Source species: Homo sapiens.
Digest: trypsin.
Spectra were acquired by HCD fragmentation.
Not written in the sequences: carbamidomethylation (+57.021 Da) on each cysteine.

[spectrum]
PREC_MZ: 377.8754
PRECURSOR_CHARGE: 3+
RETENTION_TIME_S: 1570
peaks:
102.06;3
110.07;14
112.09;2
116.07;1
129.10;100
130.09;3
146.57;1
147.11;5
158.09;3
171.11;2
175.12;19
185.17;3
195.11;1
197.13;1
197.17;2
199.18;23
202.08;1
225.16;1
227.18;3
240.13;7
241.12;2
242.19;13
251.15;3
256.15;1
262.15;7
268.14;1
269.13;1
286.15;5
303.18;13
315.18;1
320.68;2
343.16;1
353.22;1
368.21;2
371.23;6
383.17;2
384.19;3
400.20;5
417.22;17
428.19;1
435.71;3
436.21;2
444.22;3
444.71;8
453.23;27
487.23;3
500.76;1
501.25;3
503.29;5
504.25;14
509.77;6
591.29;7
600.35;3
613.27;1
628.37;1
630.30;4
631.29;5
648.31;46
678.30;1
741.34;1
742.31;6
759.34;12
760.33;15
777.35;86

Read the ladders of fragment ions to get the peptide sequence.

The precursor has m/z 377.8754 and charge 3+, which gives a neutral mass of 1130.604 Da.

With water plus a proton (19.018) as the starting point, the y ladder from the C-terminus reads:
y1 175.12: +156.10 = R
y2 303.18: +128.06 = Q
y3 417.22: +114.04 = N
y4 504.25: +87.03 = S
y5 591.29: +87.04 = S
y6 648.31: +57.02 = G
y7 777.35: +129.04 = E
From the last y ion to the whole peptide (MH+): 354.26 = a gap that this step does not resolve

In the b series, reading runs from the N-terminus and begins at a proton (1.007):
b2 227.18: +226.17 = perhaps L/I + L/I
b ion 628.37: +401.19 = a gap that this step does not resolve

Between the cleavages of b 227.18 and y 777.35, by the precursor mass: 128.09 = K

Result: <226.17>KEGSSNQR, incomplete where a mass is shown.

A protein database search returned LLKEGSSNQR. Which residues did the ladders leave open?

226.17: LL, 226.168 by calculation
Total: 1130.604 Da calculated, 1130.604 Da from the precursor.

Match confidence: firm, 99%
Explained peaks:
102.06	imm E
112.09	imm R-NH3
158.09	y1-NH3
175.12	y1
199.18	a2
202.08	SN internal
227.18	b2
242.19	LK internal
303.18	y2
353.22	LKE-H2O internal
371.23	LKE internal
400.20	y3-NH3
417.22	y3
444.22	y8-H2O^2
444.71	y8-NH3^2
453.23	y8^2
487.23	y4-NH3
500.76	y9-H2O^2
501.25	y9-NH3^2
504.25	y4
509.77	y9^2
591.29	y5
628.37	b6
630.30	y6-H2O
648.31	y6
759.34	y7-H2O
760.33	y7-NH3
777.35	y7